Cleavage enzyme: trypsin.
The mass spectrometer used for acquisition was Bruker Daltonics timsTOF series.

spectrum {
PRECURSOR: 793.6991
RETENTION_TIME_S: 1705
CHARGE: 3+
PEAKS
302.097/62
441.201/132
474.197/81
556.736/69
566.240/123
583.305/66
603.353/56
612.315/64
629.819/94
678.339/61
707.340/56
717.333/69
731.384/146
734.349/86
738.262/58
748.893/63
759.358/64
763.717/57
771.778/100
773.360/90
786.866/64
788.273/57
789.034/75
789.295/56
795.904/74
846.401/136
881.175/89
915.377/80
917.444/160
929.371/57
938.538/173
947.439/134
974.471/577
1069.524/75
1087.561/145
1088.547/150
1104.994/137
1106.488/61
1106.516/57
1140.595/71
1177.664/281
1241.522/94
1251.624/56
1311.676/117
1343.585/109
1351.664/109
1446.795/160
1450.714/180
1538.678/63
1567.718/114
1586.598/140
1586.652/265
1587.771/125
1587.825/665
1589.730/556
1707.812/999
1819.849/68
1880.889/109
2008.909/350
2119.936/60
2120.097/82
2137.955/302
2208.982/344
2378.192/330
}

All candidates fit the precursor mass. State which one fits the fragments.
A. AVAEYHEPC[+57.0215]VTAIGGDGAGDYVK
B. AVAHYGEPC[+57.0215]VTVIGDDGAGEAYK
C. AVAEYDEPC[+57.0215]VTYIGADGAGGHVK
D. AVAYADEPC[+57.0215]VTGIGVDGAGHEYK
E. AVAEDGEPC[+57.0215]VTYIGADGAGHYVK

Best fit: E

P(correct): 0.99
Fragment ions:
  1707.812 y16
  974.471 y10
  2008.909 y19
  2208.982 y21
  2137.955 y20
  1450.714 y14
  917.444 y9
  731.384 y7
  1087.561 y11
  1104.994 y21++
  846.401 y8
  947.439 y18++
  1351.664 y13
  734.349 int PC[+57.0215]VTYI
  1069.524 y11-H2O
  1819.849 y17-NH3
  302.097 int EDG
  2119.936 y20-H2O
  929.371 b9